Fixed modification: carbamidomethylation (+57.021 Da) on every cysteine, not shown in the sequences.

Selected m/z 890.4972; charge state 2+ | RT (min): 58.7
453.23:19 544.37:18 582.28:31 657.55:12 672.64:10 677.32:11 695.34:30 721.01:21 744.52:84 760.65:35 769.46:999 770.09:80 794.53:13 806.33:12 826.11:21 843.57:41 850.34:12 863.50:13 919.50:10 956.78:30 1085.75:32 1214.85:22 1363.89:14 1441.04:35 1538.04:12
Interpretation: ELPPEEELVSLQLKR - secure, 99%
Elemental formula: C79H134N20O26
Theoretical neutral mass: 1778.9778 Da
Explained intensity: 86%
Precursor neutral mass: 1778.980 Da
Assignments: 544.37 y4 | 657.55 y5 | 744.52 y6 | 843.57 y7 | 956.78 y8 | 1085.75 y9 | 1214.85 y10 | 1441.04 y12 | 721.01 y12++ | 769.46 y13++ | 826.11 y14++ | 695.34 b6 | 760.65 y13-H2O++ | 919.50 b8-H2O

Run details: Digestion of the proteins employed trypsin. MS2 resolution: low (0.5 m/z tolerance).